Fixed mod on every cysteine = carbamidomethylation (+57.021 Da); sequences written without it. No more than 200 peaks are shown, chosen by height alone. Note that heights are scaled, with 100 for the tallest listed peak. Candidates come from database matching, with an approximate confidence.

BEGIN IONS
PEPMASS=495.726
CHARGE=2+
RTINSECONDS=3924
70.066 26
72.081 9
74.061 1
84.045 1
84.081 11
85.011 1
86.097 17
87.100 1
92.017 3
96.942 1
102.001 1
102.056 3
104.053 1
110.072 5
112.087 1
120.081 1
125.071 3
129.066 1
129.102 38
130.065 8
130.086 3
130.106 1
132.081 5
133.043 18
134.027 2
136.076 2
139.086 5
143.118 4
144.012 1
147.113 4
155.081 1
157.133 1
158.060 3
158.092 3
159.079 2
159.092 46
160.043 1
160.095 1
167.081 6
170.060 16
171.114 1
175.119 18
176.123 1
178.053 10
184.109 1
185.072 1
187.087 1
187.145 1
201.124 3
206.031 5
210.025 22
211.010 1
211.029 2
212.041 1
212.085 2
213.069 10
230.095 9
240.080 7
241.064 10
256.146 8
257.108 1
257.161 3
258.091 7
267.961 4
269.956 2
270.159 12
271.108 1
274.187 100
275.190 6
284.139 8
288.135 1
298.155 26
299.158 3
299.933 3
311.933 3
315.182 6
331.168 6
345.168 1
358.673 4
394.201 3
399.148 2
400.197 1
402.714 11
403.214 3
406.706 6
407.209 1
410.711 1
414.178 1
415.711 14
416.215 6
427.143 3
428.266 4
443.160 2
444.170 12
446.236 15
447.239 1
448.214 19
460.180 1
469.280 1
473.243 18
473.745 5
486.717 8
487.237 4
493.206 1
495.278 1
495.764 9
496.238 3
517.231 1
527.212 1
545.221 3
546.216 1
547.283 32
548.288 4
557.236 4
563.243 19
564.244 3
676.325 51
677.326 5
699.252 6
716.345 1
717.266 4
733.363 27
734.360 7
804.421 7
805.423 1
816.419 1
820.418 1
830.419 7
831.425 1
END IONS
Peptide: CPWTGDVR, probability 0.99
PTMs: only the fixed ones; Molecular formula: C42H63N13O13S; Calculated mass: 989.4389 Da; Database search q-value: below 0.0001
Identified fragments:
y2	274.187
immonium W	159.092
y5	547.283
y6	733.363
immonium P	70.066
a1	133.043
y1	175.119
y4	446.236
y7^2+	415.711
b3	444.170
a2	230.095
immonium V	72.081
internal PW-CO	256.146
parent-H2O^2+	486.717
internal PW	284.139
y6 M+1	734.360
b2	258.091
y7	830.419
b2-H2O	240.080
y7-H2O^2+	406.706
b6-H2O	699.252
y2 M+1	275.190
y7^2+ M+1	416.215
internal PWTGD	557.236
y5 M+1	548.288
b6	717.266
y6-NH3^2+	358.673
y1-NH3	158.092
b4	545.221
y2-NH3	257.161
internal WTGD	460.180
immonium R-NH3	112.087
immonium T	74.061
y7 M+1	831.425
internal WT	288.135
y7-H2O^2+ M+1	407.209
y4 M+1	447.239
b4-H2O	527.212
immonium W M+1	160.095
y1 M+1	176.123
Probable co-eluting peptide: WKIDGSER (2+, m/z 495.75): b2 315.182, b3 428.266, y4 448.214, y5 563.243, y6 676.325, y7 804.421

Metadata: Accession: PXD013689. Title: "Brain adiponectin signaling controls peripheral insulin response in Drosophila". The origin of the sample is Drosophila melanogaster. Sample details: material: whole larvae lysate; extract: anti-Myc immunoprecipitation. Digested with trypsin. Spectra from Q Exactive.